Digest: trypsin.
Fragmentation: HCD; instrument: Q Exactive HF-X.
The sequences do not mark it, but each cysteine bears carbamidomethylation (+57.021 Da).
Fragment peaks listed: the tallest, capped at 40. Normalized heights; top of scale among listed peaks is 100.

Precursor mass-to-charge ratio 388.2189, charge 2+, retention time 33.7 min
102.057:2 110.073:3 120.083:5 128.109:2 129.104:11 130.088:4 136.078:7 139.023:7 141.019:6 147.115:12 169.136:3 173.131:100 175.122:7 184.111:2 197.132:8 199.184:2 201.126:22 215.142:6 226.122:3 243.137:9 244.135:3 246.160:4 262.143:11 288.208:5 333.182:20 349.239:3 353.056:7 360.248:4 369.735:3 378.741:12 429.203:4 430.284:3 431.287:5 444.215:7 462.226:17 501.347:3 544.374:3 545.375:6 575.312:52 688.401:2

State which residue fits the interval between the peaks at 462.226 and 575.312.
The spacing comes out at 113.086. That corresponds to leucine or isoleucine (L/I), residue mass 113.084.

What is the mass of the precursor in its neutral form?
774.423 Da, which is the difference m/z − 1.00728 multiplied by 2.

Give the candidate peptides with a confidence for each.
SLLEADK
Reliability: almost certain

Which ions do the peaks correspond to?
imm E 102.057 | y1-H2O 129.104 | y1-NH3 130.088 | y1 147.115 | a2 173.131 | b2 201.126 | int LE-CO 215.142 | int LE 243.137 | y2-H2O 244.135 | y2 262.143 | y3 333.182 | int LEAD 429.203 | y4-H2O 444.215 | y4 462.226 | y5 575.312 | y6 688.401

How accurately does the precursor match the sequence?
We calculate m/z 388.2134, so the error is +14.1 ppm.